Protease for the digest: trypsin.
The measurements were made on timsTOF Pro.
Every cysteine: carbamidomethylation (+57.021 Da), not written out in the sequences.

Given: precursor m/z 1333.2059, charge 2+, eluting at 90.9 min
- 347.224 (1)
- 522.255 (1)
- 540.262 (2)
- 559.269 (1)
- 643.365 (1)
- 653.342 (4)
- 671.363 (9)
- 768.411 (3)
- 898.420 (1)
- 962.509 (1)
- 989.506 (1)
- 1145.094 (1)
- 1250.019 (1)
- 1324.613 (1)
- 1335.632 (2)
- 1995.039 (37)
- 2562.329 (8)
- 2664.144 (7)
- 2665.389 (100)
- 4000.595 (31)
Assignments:
  347.224 y(3)
  540.262 b(5)-H2O
  643.365 a(6)
  653.342 b(6)-H2O
  671.363 b(6)
  768.411 b(7)
  962.509 b(9)
  989.506 y(19)-NH3++
  1995.039 y(19)
  2665.389 prec
Likeliest peptide: SIDLEIPPPPNAVPGLESDTYISIK (0.60)
Neutral mass: 2664.397 Da